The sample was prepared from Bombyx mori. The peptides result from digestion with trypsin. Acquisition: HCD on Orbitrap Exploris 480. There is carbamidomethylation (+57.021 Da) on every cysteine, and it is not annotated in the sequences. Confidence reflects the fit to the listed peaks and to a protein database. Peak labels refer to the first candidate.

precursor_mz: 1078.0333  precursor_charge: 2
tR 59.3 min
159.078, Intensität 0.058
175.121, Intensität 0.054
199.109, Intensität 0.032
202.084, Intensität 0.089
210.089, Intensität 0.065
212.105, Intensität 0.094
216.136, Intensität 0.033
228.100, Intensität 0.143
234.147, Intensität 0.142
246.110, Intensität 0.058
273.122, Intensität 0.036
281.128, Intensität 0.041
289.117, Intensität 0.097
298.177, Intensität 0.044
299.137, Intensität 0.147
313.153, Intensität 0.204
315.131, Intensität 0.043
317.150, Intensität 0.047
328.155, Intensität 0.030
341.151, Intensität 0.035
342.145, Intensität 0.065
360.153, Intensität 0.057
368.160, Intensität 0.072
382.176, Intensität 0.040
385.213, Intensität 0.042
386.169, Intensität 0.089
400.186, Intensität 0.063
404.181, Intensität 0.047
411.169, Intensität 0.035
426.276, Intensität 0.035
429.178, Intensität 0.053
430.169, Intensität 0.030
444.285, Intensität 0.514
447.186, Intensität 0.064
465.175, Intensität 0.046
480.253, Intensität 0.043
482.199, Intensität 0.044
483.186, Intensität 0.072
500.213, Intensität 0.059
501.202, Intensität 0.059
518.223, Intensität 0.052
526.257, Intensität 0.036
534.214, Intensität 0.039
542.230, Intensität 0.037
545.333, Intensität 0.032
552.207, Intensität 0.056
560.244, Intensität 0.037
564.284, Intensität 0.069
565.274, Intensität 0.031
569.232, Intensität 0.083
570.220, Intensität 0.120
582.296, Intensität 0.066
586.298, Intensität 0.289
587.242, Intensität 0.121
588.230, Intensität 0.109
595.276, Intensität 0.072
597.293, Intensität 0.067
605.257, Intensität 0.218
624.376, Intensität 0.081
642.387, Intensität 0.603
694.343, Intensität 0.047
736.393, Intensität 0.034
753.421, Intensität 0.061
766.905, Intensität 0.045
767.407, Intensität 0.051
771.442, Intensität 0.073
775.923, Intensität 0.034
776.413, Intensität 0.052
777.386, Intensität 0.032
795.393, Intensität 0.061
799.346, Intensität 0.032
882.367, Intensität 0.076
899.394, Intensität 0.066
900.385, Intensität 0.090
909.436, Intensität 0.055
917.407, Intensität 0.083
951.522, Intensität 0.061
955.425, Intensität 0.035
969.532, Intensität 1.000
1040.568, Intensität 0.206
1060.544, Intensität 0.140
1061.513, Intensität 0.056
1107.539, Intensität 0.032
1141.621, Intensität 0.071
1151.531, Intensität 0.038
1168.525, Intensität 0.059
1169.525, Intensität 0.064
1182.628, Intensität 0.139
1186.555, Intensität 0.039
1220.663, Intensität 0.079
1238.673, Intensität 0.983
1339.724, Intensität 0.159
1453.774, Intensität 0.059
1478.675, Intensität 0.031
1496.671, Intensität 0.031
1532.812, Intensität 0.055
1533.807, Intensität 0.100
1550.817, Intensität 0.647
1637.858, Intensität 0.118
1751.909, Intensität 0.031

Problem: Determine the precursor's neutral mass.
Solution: (m/z − 1.00728) × 2 = 2154.052 Da.

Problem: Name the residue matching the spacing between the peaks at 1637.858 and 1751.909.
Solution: Observed difference: 114.051. Matching residue: asparagine (N). Residue mass: 114.043.

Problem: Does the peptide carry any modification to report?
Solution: Nope.

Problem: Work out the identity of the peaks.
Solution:
* 969.532 = y9
* 1238.673 = y12
* 1550.817 = y15
* 642.387 = y6
* 444.285 = y4
* 605.257 = b7
* 1040.568 = y10
* 313.153 = internal PNT
* 1339.724 = y13
* 299.137 = b4-H2O
* 228.100 = b3-H2O
* 234.147 = y2
* 587.242 = b7-H2O
* 1637.858 = y16
* 588.230 = b7-NH3
* 1533.807 = y15-NH3
* 289.117 = internal SNS
* 212.105 = internal PN
* 900.385 = b10-NH3
* 202.084 = internal SN
* 386.169 = b5-H2O
* 917.407 = b10
* 624.376 = y6-H2O
* 1220.663 = y12-H2O
* 1141.621 = y11
* 597.293 = internal PTAPTE
* 899.394 = b10-H2O
* 582.296 = internal PNTPTA
* 1169.525 = b13-NH3
* 400.186 = internal SPNT
* 951.522 = y9-H2O
* 753.421 = y7-H2O
* 500.213 = b6-H2O
* 1453.774 = y14
* 1168.525 = b13-H2O
* 501.202 = b6-NH3
* 159.078 = b2
* 246.110 = b3
* 360.153 = internal SASN
* 1532.812 = y15-H2O
* 518.223 = b6
* 767.407 = y15-NH3^2
* 404.181 = b5
* 317.150 = b4
* 766.905 = y15-H2O^2
* 298.177 = internal PLS
* 1186.555 = b13
* 273.122 = internal ASN
* 526.257 = internal PTEPT
* 426.276 = y4-H2O
* 216.136 = y2-H2O
* 545.333 = y5
* 199.109 = internal TP
* 1751.909 = y17
* 1496.671 = b16-NH3
* 328.155 = internal PTE

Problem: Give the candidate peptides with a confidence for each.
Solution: ASSASNSPNTPTAPTEPTPLSK
Est. probability: 99%
Runners-up: none

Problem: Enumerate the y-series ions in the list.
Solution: y2, y4, y5, y6, y9, y10, y11, y12, y13, y14, y15, y16 and y17.

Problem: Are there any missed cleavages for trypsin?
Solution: None present.

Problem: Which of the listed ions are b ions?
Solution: b2, b3, b4, b5, b6, b7, b10 and b13.

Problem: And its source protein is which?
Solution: C2 domain-containing protein (A0A8R2AJP2), residues 123 to 144.